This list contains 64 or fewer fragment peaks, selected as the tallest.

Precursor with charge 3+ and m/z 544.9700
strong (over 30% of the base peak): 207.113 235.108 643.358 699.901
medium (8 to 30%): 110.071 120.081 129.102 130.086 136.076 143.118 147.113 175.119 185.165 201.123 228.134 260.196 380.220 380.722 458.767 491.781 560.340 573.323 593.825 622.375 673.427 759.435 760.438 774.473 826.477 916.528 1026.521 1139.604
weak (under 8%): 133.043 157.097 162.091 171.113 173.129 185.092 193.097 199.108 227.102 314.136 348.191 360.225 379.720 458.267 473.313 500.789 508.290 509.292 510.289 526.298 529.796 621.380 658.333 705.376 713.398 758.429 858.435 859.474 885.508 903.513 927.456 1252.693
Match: SFLVQSRLEPSELK (confidence 0.99)
Mods: none; Elemental formula: C73H121N19O23; Error: -0.1 ppm; Explained intensity: 51%; Cleavages seen: 7 of 13; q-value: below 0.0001; Protein: Serine/arginine repetitive matrix protein 2 (Srrm2, Q8BTI8); Residues: 1117-1130; Protein's organism: Mus musculus; Precursor neutral mass: 1631.888 Da
Ion assignments: 120.081 is Imm-F, 129.102 is y1-H2O, 130.086 is y1-NH3, 147.113 is y1, 157.097 is internal PS-CO, 185.092 is internal PS, 199.108 is internal EP-CO, 207.113 is a2, 227.102 is internal EP, 228.134 is internal VQ, 235.108 is b2, 260.196 is y2, 314.136 is internal EPS, 348.191 is b3, 360.225 is internal FLV, 529.796 is y9++, 573.323 is y5, 593.825 is y10++, 643.358 is y11++, 699.901 is y12++

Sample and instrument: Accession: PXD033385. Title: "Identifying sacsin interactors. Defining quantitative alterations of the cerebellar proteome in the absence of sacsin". Species in the dataset: Homo sapiens and Mus musculus. The sample: strain: C57BL/6; material: cerebellum; genotype: wild type; extract: whole tissue lysate (8 M urea); method: Orbitrap Exploris 480. The protein sample was treated with trypsin for digestion. Fragmentation technique: HCD.